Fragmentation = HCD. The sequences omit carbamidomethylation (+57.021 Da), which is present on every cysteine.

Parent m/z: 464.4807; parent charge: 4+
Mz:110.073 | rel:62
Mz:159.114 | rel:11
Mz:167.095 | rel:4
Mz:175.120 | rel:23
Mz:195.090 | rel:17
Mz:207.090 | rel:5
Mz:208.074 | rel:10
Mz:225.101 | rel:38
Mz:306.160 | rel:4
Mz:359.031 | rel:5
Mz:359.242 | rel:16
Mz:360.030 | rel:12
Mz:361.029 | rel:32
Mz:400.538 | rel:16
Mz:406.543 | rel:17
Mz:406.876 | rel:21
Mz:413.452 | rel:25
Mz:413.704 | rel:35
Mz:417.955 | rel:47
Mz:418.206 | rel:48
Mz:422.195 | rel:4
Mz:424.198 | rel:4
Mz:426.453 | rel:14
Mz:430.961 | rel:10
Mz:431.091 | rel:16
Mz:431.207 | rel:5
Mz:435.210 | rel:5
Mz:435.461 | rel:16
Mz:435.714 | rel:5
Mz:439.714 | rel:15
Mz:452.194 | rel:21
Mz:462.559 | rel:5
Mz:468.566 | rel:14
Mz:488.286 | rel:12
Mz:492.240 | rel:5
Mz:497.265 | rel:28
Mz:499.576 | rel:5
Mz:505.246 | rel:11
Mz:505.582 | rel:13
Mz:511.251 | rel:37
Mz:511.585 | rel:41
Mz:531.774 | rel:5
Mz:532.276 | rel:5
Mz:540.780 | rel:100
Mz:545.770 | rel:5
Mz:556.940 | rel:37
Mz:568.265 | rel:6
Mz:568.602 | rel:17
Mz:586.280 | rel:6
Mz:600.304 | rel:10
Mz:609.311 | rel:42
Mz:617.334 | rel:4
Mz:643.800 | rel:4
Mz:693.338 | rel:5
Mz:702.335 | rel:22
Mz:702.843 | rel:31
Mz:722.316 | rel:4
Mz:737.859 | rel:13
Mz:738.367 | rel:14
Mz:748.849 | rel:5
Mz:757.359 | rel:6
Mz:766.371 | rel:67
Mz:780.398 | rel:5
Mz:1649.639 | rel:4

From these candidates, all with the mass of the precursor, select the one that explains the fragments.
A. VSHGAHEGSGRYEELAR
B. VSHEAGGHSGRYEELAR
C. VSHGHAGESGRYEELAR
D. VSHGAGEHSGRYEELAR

D.

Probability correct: 99%
Peaks accounted for: 110.073 [Imm-H]; 159.114 [a2+]; 167.095 [internal-HG-CO]; 175.120 [y1+]; 195.090 [internal-HG]; 207.090 [internal-SH-H2O]; 225.101 [internal-SH]; 306.160 [b3-H2O+]; 359.242 [y3+]; 406.543 [y10+++]; 406.876 [y10+++ iso1]; 417.955 [y15++++]; 418.206 [y15++++ iso1]; 439.714 [y16++++]; 468.566 [y12+++]; 488.286 [y4+]; 492.240 [y13+++]; 497.265 [y8++]; 511.251 [y14+++]; 511.585 [y14+++ iso1]; 531.774 [y9-H2O++]; 532.276 [y9-NH3++]; 540.780 [y9++]; 556.940 [y15+++]; 600.304 [y5-NH3+]; 609.311 [y10++]; 617.334 [y5+]; 693.338 [y12-H2O++]; 702.335 [y12++]; 737.859 [y13++]; 738.367 [y13++ iso1]; 748.849 [b14++]; 757.359 [y14-H2O++]; 766.371 [y14++]; 780.398 [y6+]